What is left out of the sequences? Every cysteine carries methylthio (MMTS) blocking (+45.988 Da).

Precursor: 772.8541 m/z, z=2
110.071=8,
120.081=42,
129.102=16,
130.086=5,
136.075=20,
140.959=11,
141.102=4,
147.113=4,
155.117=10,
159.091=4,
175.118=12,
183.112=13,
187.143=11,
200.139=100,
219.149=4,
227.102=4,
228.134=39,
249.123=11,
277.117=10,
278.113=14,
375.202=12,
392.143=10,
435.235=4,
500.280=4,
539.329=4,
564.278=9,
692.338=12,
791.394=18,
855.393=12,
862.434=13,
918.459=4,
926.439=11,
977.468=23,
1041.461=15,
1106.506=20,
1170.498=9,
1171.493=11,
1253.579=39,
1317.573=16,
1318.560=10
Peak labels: 120.081 [F immonium]; 136.075 [Y immonium]; 175.118 [y1+]; 200.139 [a2+]; 228.134 [b2+]; 249.123 [internal FE-CO]; 277.117 [internal FE]; 375.202 [b3+]; 392.143 [internal FED]; 435.235 [y3+]; 500.280 [y4-CH4SO+]; 564.278 [y4+]; 692.338 [y5+]; 855.393 [y6+]; 862.434 [y7-CH4SO+]; 926.439 [y7+]; 977.468 [y8-CH4SO+]; 1041.461 [y8+]; 1106.506 [y9-CH4SO+]; 1170.498 [y9+]; 1171.493 [y9+ 13C]; 1253.579 [y10-CH4SO+]; 1317.573 [y10+]
ID: NIFEDAYQEIM(ox)R
Match confidence: confident, 99%
Mods: oxidation on M11
Molecular formula: C67H101N17O23S
Calculated monoisotopic mass: 1543.6977 Da
Precursor mass error: -2.6 ppm
Share of listed intensity explained: 76%
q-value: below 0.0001
Organism: Saccharomyces cerevisiae

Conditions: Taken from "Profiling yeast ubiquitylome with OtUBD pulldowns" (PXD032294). The sample was prepared from Saccharomyces cerevisiae. The digestion used trypsin. Run on Q Exactive.